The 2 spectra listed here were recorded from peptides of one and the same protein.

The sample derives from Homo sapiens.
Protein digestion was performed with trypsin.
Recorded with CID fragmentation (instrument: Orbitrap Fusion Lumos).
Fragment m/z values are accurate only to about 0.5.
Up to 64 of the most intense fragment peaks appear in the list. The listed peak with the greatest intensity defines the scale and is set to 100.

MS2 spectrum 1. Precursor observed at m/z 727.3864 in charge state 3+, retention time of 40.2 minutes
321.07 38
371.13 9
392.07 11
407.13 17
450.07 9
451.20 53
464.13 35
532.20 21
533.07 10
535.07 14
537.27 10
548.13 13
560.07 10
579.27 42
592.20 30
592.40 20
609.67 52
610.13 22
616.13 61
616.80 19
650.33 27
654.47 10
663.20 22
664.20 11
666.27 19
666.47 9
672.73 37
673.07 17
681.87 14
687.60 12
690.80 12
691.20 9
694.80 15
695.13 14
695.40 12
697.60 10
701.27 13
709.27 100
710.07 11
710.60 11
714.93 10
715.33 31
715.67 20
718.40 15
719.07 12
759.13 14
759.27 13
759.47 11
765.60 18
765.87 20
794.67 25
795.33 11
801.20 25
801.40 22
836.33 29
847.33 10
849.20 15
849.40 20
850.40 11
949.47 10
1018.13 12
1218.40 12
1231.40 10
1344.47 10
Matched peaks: y1 at 451.20; b2 at 535.07; y2 at 579.27; y7^2 at 616.13; y3 at 650.33; y8^2 at 672.73; y9^2 at 701.27; b9^2 at 709.27; y10^2 at 759.13; b10^2 at 765.87; b11^2 at 801.20; b5 at 836.33; b6 at 949.47
Rank 1: (tmtpro)-DDEDGLPEK(glut)LAQK(tmtpro)
Est. probability: 90%

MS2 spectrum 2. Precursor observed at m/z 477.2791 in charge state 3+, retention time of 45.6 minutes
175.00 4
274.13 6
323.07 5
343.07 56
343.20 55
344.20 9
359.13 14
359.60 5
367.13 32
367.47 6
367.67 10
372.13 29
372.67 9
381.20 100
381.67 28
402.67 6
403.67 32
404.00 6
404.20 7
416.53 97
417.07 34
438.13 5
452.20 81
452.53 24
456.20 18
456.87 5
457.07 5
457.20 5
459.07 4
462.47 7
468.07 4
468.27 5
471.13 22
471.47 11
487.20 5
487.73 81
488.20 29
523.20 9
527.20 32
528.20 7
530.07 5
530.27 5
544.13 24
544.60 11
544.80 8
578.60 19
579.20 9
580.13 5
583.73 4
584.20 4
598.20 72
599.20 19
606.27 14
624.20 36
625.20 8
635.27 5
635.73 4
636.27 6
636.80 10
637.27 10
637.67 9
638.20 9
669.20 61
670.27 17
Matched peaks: y1 at 175.00; y2 at 274.13; y3 at 343.07; b4^2 at 381.20; y8^2 at 403.67; b5^2 at 416.53; y4-H2O at 438.13; b6^2 at 452.53; y4 at 456.20; parent-H2O^3 at 471.47; b7^2 at 487.73; b2 at 523.20; y5 at 527.20; y5 isotope at 528.20; b8^2 at 544.13; b9^2 at 578.60; y6 at 598.20; y6 isotope at 599.20; b3-H2O at 606.27; b3 at 624.20; b3 isotope at 625.20; y7 at 669.20; y7 isotope at 670.27
Rank 1: (tmtpro)-FATHAAALS(-h2o)VR
Est. probability: 90%

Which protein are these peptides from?
Splicing factor, proline- and glutamine-rich (SFPQ, P23246).

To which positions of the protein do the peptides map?
FATHAAALSVR (366-376), DDEDGLPEKLAQK (454-466).

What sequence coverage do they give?
Of 707 residues, they cover 24 (3%).